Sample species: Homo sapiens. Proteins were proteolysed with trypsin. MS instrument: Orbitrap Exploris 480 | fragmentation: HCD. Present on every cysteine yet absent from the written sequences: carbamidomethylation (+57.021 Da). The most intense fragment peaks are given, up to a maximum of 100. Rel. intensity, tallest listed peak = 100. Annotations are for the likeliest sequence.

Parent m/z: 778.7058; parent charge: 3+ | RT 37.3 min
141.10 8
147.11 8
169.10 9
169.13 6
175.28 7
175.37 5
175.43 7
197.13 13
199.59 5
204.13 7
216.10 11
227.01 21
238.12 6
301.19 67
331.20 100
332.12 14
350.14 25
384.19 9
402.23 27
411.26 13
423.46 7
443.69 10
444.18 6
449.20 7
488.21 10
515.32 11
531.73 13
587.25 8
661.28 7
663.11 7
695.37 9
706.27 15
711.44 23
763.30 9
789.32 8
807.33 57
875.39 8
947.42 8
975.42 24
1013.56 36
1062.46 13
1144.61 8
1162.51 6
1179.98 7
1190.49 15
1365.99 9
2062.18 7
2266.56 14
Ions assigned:
y1 +K	147.11
y2 +G	204.13
y3 +P	301.19
y4 +T	402.23
y5 +L	515.32
y7 +PV	711.44
y11	1013.56
y12 +M	1144.61
b5	706.27
b6 +T	807.33
b8 +PA	975.42
b8++	488.21
b9 +S	1062.46
b9++	531.73
b10 +Q	1190.49
b11++ +M	661.28
b6-H2O	789.32
b7-H2O++	443.69
b7-NH3++	444.18
b10-NH3++	587.25
a8	947.42
a10	1162.51
internal PA-CO	141.10
internal PA	169.10
internal PV-CO	169.13
internal PV	197.13
internal SQ	216.10
internal PASQ	384.19
internal TPVL	411.26
Candidates:
1) SRW[Dioxidation]DETPASQMGGSTPVLTPGK: high
Elemental formula: C98H156N28O36S
Calculated monoisotopic mass: 2333.0958 Da
Mass error: -0.1 ppm
Intensity explained: 62%
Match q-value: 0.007
Source protein: Splicing factor 3B subunit 1 (SF3B1, O75533)
Protein positions: 336-357
Species: Homo sapiens
Measured neutral mass: 2333.096 Da
Order not shown by the fragments: S1-E5, P7-A8, G12-T15, P16-V17